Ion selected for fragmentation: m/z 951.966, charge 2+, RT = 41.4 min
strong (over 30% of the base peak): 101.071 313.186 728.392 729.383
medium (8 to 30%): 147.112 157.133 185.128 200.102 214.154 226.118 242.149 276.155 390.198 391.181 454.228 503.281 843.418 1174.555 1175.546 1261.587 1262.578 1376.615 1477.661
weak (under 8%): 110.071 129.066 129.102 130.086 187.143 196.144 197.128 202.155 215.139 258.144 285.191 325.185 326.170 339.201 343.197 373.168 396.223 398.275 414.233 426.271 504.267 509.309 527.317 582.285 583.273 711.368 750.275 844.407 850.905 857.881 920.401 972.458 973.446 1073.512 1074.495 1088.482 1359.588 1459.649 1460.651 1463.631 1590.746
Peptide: IAQITN[Deamidated]STTEDPQINEK (0.60); else IAQITNSTTEDPQIN[Deamidated]EK (0.25); else IAQITNSTTEDPQ[Deamidated]INEK (0.05)
Source protein: Protein lingerer (lig, Q86S05); Organism: Drosophila melanogaster
Interpreted peaks, taking the likeliest candidate:
ion	m/z
immonium Q	101.071
y1-H2O	129.102
y1-NH3	130.086
y1	147.112
a2	157.133
b2	185.128
IT-CO internal	187.143
IT-H2O internal	197.128
AQ internal	200.102
QI-CO internal	214.154
IT internal	215.139
PQ internal	226.118
QI internal	242.149
y2-H2O	258.144
y2	276.155
a3	285.191
b3	313.186
QIT-H2O internal	325.185
PQI internal	339.201
QIT internal	343.197
y3-NH3	373.168
y3	390.198
a4	398.275
AQIT internal	414.233
b4	426.271
DPQI internal	454.228
y4	503.281
b5-H2O	509.309
b5	527.317
PQINE internal	582.285
b7-H2O	711.368
y6	728.392
b7	729.383
y7	843.418
y15-H2O++	850.905
y8	972.458
y9	1073.512
y10	1174.555
b11	1175.546
y11	1261.587
y12-NH3	1359.588
y12	1376.615
y13-H2O	1459.649
y13-H2O 13C	1460.651
y13	1477.661
y14	1590.746

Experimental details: The sample was prepared from Drosophila melanogaster. The peptides come from proteins digested with trypsin. The instrument was Q Exactive, and the fragmentation method was HCD.